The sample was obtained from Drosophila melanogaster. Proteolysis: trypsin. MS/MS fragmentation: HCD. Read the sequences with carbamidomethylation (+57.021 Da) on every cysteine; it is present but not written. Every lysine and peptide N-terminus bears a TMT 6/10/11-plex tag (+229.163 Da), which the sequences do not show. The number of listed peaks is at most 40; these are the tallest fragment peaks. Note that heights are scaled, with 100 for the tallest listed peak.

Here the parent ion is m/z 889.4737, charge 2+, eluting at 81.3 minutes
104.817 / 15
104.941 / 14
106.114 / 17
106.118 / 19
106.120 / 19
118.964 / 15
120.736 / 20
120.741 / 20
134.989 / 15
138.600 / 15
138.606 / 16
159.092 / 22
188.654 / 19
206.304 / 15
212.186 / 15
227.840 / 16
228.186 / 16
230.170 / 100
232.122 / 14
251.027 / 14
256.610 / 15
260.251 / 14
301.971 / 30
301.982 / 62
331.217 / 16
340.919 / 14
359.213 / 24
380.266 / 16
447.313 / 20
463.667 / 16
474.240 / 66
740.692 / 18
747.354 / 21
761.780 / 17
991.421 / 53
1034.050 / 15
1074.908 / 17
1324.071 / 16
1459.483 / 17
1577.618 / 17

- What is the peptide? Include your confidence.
  EDWSEDILNAK (confidence 98%)

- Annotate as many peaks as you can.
    447.313 y2
  359.213 b1
  474.240 b2
  747.354 b4
  991.421 b6
  331.217 a1
  159.092 imm. W
  230.170 cleaved tag